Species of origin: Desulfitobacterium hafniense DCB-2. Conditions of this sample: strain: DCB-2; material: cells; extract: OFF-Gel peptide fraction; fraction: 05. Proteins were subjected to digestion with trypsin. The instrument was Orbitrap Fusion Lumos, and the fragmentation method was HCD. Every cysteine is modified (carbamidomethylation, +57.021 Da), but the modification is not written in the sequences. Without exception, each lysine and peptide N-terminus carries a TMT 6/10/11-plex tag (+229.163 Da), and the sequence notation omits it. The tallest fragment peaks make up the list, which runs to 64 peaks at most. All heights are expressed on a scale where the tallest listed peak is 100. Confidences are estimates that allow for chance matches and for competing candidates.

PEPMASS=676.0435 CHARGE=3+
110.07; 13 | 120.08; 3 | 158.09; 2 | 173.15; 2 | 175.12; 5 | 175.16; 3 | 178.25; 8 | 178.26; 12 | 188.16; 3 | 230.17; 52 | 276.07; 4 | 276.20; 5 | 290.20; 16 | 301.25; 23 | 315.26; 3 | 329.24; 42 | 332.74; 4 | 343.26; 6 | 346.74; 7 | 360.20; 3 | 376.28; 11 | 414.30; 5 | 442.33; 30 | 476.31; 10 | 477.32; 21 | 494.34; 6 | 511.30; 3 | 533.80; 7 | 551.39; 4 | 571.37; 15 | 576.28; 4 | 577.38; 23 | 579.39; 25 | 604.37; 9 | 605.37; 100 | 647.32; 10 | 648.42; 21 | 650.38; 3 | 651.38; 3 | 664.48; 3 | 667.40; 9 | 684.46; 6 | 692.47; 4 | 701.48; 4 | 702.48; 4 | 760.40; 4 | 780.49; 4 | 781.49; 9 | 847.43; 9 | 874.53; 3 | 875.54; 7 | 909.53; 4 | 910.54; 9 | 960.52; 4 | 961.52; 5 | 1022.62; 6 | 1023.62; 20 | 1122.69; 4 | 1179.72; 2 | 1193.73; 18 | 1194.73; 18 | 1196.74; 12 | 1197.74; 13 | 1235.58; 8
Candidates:
  VLHLVCDLSIASENAR	0.99
Mass error: +10.2 ppm
Matched intensity: 38%
Cleavages seen: 12 of 15
Source protein: 1,4-dihydroxy-2-naphthoyl-CoA synthase (menB, B8FTZ0)
Protein positions: 130-145
Measured neutral mass: 2025.109 Da
Marked peaks:
- 110.07: imm. H
- 158.09: y1-17
- 175.12: y1
- 230.17: whole tag
- 290.20: b3^2+
- 301.25: a1
- 329.24: b1
- 346.74: b4^2+
- 360.20: y3
- 442.33: b2
- 533.80: b7^2+
- 551.39: a3
- 576.28: y5
- 579.39: b3
- 647.32: y6
- 664.48: a4
- 692.47: b4
- 760.40: y7
- 847.43: y8
- 960.52: y9
- 1235.58: y11